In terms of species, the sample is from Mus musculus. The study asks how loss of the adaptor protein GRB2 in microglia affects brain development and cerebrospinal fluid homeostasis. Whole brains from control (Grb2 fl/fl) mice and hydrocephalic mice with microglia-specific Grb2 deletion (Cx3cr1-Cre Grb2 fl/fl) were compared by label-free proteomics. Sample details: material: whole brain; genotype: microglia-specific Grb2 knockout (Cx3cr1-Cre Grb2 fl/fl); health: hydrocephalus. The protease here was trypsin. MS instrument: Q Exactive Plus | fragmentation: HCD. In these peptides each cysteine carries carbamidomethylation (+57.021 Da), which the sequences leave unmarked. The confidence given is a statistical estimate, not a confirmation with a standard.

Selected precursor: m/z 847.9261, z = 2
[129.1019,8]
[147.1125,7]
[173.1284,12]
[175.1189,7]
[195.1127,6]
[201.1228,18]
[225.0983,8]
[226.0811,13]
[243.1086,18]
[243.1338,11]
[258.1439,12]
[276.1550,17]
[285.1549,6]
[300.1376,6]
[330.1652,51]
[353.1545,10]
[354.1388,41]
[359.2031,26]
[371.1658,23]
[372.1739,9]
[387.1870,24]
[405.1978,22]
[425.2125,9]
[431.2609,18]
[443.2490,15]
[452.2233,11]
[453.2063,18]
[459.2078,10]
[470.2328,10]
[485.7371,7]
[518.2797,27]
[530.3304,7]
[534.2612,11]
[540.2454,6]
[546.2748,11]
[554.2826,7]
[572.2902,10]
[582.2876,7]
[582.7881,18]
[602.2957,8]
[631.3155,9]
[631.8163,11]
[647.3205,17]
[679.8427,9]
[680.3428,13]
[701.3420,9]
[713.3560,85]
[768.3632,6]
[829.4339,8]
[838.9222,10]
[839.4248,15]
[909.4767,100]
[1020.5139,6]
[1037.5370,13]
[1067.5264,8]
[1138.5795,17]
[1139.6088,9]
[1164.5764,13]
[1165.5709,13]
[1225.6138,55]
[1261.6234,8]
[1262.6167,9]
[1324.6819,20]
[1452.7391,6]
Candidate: QNQVSTQPVPQEPSR [high]
Elemental formula: C70H115N23O26
Precursor mass error: -0.4 ppm
Explained intensity: 51%
Bond coverage: 9 of 14
From protein: Catenin delta-2 (Ctnnd2, O35927)
Residues: 1159-1173
Residues the ladder does not order: Q1-N2, P8-V9, P10-E12, P13-S14
Identified fragments:
[129.1019,8] (?)
[147.1125,7] (?)
[173.1284,12] (?)
[175.1189,7] (y1)
[195.1127,6] (?)
[201.1228,18] (?)
[225.0983,8] (b2-H2O)
[226.0811,13] (b2-NH3)
[243.1086,18] (b2)
[243.1338,11] (?)
[258.1439,12] (?)
[276.1550,17] (?)
[285.1549,6] (?)
[300.1376,6] (?)
[330.1652,51] (?)
[353.1545,10] (b3-H2O)
[354.1388,41] (b3-NH3)
[359.2031,26] (y3)
[371.1658,23] (b3)
[372.1739,9] (?)
[387.1870,24] (?)
[405.1978,22] (?)
[425.2125,9] (?)
[431.2609,18] (?)
[443.2490,15] (?)
[452.2233,11] (b4-H2O)
[453.2063,18] (b4-NH3)
[459.2078,10] (?)
[470.2328,10] (b4)
[485.7371,7] (?)
[518.2797,27] (?)
[530.3304,7] (?)
[534.2612,11] (?)
[540.2454,6] (b5-NH3)
[546.2748,11] (?)
[554.2826,7] (?)
[572.2902,10] (?)
[582.2876,7] (?)
[582.7881,18] (?)
[602.2957,8] (?)
[631.3155,9] (?)
[631.8163,11] (?)
[647.3205,17] (?)
[679.8427,9] (?)
[680.3428,13] (?)
[701.3420,9] (?)
[713.3560,85] (y6)
[768.3632,6] (b7-H2O)
[829.4339,8] (?)
[838.9222,10] (parent-H2O++)
[839.4248,15] (parent-H2O++ isotope)
[909.4767,100] (y8)
[1020.5139,6] (y9-NH3)
[1037.5370,13] (y9)
[1067.5264,8] (?)
[1138.5795,17] (y10)
[1139.6088,9] (?)
[1164.5764,13] (?)
[1165.5709,13] (?)
[1225.6138,55] (y11)
[1261.6234,8] (?)
[1262.6167,9] (?)
[1324.6819,20] (y12)
[1452.7391,6] (y13)